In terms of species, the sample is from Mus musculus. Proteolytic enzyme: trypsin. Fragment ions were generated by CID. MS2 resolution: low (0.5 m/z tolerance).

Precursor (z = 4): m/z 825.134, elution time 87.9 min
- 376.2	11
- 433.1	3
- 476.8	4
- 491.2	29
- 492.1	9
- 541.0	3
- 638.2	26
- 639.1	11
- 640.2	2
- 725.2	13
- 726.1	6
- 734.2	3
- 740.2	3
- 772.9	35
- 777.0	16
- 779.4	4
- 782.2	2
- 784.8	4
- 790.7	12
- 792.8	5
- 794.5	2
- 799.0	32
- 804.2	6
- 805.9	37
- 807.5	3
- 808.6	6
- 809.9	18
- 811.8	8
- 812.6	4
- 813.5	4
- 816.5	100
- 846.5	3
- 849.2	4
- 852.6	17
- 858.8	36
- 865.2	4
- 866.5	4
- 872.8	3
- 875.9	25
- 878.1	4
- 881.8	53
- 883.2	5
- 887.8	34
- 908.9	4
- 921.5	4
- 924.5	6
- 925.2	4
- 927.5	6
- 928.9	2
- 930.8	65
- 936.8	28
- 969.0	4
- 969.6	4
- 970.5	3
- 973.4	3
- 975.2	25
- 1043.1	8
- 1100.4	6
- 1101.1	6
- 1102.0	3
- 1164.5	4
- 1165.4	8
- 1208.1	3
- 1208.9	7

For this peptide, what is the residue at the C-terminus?
K = lysine.

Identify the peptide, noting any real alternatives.
(tmt)-HMWFDNQIHEADTTEDQSGTSFDK(tmt)
Posterior probability: 0.99

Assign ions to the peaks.
376.2  y1
491.2  y2
492.1  y2 13C
638.2  y3
639.1  y3 13C
725.2  y4
726.1  y4 13C
772.9  y12^2
777.0  b17^3
805.9  b18^3
883.2  y6
930.8  y15^2
1043.1  b15^2
1100.4  b16^2
1164.5  b17^2
1208.1  b18^2

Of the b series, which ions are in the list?
b15, b16, b17 and b18.

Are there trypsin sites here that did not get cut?
No missed cleavages.